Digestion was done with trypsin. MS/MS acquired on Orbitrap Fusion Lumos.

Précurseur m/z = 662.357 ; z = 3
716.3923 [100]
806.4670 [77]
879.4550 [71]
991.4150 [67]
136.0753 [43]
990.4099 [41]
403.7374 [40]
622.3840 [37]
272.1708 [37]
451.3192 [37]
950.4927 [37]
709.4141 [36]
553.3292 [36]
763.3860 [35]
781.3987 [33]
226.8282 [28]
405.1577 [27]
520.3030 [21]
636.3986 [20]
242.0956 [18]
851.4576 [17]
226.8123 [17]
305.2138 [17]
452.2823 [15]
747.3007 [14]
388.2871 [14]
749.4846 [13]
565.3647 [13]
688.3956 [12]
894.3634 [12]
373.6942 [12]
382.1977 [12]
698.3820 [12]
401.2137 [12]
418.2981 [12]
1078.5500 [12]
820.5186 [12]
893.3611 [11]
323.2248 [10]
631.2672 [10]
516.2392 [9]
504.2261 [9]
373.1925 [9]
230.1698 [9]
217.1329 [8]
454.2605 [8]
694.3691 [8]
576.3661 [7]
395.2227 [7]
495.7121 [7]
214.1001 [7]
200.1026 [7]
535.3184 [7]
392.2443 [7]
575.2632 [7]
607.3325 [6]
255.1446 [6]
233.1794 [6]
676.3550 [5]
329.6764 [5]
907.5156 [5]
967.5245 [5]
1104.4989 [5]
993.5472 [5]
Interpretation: [+304.2071]-FTYYAQTPSGNK[+304.2071] (0.99)
PTMs: a TMTpro tag on the N-terminus and a TMTpro tag on K12
Molecular formula: C79[13C]14H139N17[15N]4O26
Monoisotopic mass: 1984.0551 Da
Share of listed intensity explained: 51%
Identified fragments: 716.3923 b3; 806.4670 y5; 879.4550 b4; 136.0753 Imm-Y; 403.7374 y5++; 622.3840 y3; 451.3192 y1; 950.4927 b5; 709.4141 y4; 553.3292 b2; 851.4576 a4; 305.2138 cleaved tag; 452.2823 b1; 565.3647 y2; 688.3956 a3; 698.3820 b3-H2O; 1078.5500 b6; 454.2605 y6++; 395.2227 y5-NH3++; 200.1026 AQ internal; 535.3184 b2-H2O; 907.5156 y6
Likely also present: [+304.2071]-SQSSSVIPFDDDEPR (3+), giving 272.1708 y2; 401.2137 y3; 516.2392 y4; 520.3030 b2; 607.3325 b3; 631.2672 y5; 694.3691 b4; 781.3987 b5; 893.3611 y7; 990.4099 y8; 993.5472 b7